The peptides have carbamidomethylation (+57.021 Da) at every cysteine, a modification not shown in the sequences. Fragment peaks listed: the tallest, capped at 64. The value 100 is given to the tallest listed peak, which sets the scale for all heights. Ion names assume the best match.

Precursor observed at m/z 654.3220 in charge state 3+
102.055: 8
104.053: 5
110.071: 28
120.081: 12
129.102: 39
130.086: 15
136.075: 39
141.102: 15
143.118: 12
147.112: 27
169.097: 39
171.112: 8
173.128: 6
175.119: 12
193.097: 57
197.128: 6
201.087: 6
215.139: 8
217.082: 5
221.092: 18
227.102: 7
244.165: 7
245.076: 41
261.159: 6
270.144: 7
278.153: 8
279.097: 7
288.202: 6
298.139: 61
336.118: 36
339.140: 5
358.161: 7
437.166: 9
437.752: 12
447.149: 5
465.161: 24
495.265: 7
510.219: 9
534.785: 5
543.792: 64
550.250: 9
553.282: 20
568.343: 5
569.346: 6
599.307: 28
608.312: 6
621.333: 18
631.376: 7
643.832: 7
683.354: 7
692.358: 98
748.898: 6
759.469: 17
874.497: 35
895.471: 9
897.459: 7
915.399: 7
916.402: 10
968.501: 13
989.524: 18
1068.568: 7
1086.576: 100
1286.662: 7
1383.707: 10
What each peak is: 175.119 [y1] | 288.202 [y2] | 631.376 [y5] | 759.469 [y6] | 874.497 [y7] | 437.752 [y7(2+)] | 989.524 [y8] | 495.265 [y8(2+)] | 1086.576 [y9] | 543.792 [y9(2+)] | 608.312 [y10(2+)] | 1286.662 [y11] | 643.832 [y11(2+)] | 1383.707 [y12] | 692.358 [y12(2+)] | 748.898 [y13(2+)] | 221.092 [b2] | 336.118 [b3] | 465.161 [b4] | 1068.568 [y9-H2O] | 534.785 [y9-H2O(2+)] | 599.307 [y10-H2O(2+)] | 683.354 [y12-H2O(2+)] | 447.149 [b4-H2O] | 193.097 [a2] | 437.166 [a4] | 141.102 [int. PA-CO] | 169.097 [int. PA] | 201.087 [int. AE] | 217.082 [int. DE-CO] | 227.102 [int. EP] | 245.076 [int. DE] | 279.097 [int. YD] | 298.139 [int. PAE] | 358.161 [int. DEI] | 510.219 [int. PAEPN[+0.9840]] | 102.055 [imm E] | 136.075 [imm Y]
Ranked matches: {"GYDEIPAEPN[+0.9840]DKTEILR": "very strong"}
PTMs: deamidation on N10
Chemical formula: C85H133N21O32
Bond coverage: 13 of 16
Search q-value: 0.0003
Organism: Homo sapiens
Stretches of unproven order: G1-Y2, T13-I15

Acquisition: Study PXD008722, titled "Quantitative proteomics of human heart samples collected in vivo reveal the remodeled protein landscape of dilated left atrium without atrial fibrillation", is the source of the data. Source organism: Homo sapiens. Tissue homogenized, TCA precipitated, reduced/alkylated, Lys-C/trypsin in-solution digest, C18 SepPak desalting, high-pH reversed-phase prefractionation into 12 fractions; nano-LC C18 1 h gradient, Q Exactive HF, positive ESI, data-dependent Top12 HCD. The proteins were cleaved with trypsin. The data were collected using HCD fragmentation.